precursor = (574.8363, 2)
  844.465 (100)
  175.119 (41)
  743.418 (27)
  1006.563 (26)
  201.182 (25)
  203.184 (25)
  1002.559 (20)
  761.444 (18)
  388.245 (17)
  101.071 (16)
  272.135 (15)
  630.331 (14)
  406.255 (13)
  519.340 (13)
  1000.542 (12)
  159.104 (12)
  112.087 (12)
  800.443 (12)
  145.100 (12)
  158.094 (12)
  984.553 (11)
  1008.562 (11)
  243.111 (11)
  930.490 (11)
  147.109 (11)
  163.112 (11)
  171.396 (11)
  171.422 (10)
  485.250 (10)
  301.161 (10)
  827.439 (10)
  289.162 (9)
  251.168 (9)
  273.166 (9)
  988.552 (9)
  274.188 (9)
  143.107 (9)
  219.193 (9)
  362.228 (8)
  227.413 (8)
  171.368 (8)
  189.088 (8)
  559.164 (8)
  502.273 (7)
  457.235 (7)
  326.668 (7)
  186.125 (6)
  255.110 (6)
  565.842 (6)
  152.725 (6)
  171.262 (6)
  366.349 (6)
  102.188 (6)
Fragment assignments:
- 101.07: imm Q
- 112.09: imm R-NH3
- 158.09: y1-NH3
- 175.12: y1
- 272.14: y2-NH3
- 289.16: y2
- 406.26: b1
- 485.25: y4-NH3
- 502.27: y4
- 519.34: b2
- 630.33: y5
- 743.42: y6
- 761.44: b4
Suggested sequence: [iTRAQ8plex]-TLQNVNR
Match probability: 99%
Molecular formula: C41[13C]7H85N16[15N]O15 | Mass error: -3.1 ppm | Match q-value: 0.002 | Observed mass: 1147.658 Da | Stretches of unproven order: none

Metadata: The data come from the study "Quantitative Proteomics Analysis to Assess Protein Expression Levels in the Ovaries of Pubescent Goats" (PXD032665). Organism: Capra hircus. Experimental condition: strain: Anhui white goat; material: ovary; itraq mix: prepubertal and pubertal ovaries. For digestion, trypsin was used. Acquired on Q Exactive HF.